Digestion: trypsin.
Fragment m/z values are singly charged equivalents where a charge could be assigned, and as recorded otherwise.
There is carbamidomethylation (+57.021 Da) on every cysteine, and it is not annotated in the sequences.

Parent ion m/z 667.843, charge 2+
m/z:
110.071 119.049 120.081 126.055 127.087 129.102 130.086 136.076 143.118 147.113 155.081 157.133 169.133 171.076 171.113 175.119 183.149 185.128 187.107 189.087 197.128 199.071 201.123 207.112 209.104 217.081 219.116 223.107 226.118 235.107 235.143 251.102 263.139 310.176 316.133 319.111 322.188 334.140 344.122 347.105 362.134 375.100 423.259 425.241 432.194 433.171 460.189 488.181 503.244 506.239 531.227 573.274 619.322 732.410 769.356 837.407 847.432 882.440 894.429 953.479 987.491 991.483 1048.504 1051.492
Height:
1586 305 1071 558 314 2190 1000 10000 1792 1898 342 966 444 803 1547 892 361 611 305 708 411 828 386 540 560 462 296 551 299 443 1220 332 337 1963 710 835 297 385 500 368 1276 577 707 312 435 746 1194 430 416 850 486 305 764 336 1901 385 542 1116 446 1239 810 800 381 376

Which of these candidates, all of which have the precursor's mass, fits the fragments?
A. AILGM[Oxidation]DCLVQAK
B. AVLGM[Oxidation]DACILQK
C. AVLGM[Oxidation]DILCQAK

Answer: C
Match counts for b and y ions: 2 for A, 5 for B and 7 for C.

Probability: 0.99
Peak labels:
129.102 → y_1-18
130.086 → y_1-17
143.118 → a_2
147.113 → y_1
171.113 → b_2
201.123 → y_2-17
506.239 → y_4
619.322 → y_5
732.410 → y_6
847.432 → y_7
987.491 → y_9-64
1051.492 → y_9